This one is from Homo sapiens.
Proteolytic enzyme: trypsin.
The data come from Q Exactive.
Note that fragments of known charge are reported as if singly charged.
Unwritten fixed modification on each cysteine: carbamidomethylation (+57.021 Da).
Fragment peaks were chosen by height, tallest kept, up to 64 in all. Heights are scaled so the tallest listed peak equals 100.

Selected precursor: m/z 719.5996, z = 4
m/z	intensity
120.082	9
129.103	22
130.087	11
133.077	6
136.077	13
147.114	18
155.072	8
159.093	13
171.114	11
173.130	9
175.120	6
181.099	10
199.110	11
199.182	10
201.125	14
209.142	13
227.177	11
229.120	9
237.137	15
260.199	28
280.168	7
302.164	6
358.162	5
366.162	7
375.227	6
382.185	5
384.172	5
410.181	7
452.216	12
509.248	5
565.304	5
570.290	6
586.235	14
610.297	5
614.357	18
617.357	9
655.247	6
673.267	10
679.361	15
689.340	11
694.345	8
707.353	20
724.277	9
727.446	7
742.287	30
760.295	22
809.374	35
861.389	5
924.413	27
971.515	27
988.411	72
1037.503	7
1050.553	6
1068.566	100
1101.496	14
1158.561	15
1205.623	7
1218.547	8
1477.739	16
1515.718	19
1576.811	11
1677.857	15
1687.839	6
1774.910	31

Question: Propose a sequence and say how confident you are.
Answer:
1. HVM(ox)SDSSLDLPTVSGQHPPAADIEDLK, 0.99

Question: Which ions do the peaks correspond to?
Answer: y_1-H2O at 129.103; y_1-NH3 at 130.087; y_1 at 147.114; internal PT-CO at 171.114; internal SL-CO at 173.130; internal PT-H2O at 181.099; internal PT at 199.110; internal SL at 201.125; a_2 at 209.142; internal LD at 229.120; b_2 at 237.137; y_2 at 260.199; internal DIE at 358.162; b_3-H2O at 366.162; y_3 at 375.227; b_3 at 384.172; internal SGQH at 410.181; internal PPAAD at 452.216; internal PPAADI at 565.304; internal PTVSGQ at 570.290; b_5 at 586.235; y_5 at 617.357; b_6 at 673.267; b_7-H2O at 742.287; b_7 at 760.295; b_9-CH4SO at 924.413; y_9 at 971.515; b_9 at 988.411; b_10-CH4SO at 1037.503; y_10-H2O at 1050.553; y_10 at 1068.566; b_10 at 1101.496; y_11 at 1205.623; y_14 at 1477.739; y_15 at 1576.811; y_16 at 1677.857; y_17 at 1774.910

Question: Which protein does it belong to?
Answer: Synergin gamma (SYNRG, Q9UMZ2), residues 849 to 875.

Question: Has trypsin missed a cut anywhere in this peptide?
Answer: No, none.

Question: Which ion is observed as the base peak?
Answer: The annotation at m/z 1068.566 is y_10, which stands for the last 10 residues (PPAADIEDLK), charge 1+.